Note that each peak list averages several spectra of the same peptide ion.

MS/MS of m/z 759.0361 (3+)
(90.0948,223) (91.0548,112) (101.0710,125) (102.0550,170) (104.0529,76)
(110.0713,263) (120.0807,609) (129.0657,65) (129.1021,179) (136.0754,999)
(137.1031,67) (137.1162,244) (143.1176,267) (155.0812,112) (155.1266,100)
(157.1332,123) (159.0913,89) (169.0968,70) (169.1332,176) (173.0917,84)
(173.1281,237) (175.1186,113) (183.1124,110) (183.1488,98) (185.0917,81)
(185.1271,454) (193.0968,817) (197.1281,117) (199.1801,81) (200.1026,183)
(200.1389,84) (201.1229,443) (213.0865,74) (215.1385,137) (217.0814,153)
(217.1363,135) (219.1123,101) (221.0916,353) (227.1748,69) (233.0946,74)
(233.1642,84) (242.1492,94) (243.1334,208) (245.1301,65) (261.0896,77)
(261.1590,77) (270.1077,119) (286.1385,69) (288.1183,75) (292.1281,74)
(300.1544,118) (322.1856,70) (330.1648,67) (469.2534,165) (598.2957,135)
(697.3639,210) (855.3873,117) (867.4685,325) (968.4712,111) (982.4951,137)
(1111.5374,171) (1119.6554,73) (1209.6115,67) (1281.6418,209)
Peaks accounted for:
102.06	immonium E
104.05	immonium M
110.07	immonium H
120.08	immonium F
136.08	immonium Y
155.08	int AT-H2O
173.09	int AT
185.13	y1
193.10	a2
215.14	int IE-CO
217.08	int TD
217.14	int MI-CO
221.09	b2
233.09	int EM-CO
243.13	int IE
245.13	int MI
261.09	int EM
270.11	int ATD-H2O
286.14	int DGI
288.12	int ATD
292.13	b3
300.15	int GIE
322.19	y2
330.16	int TDI
469.25	y3
598.30	y4
697.36	y5
867.47	y7
982.50	y8
1111.54	y9
1281.64	y11
Call: GYATDIEMIGIEDGIVEFHR(+10)
Assignment confidence: 99%
Could also be: none in contention
Mods: a heavy SILAC label on R20
Formula: C94[13C]6H153N21[15N]4O33S
Source protein: Metal-binding protein ZinT (zinT, P76344)
Protein positions: 100-119
Organism: Escherichia coli

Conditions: The sample was prepared from Escherichia coli. Fragmentation by HCD.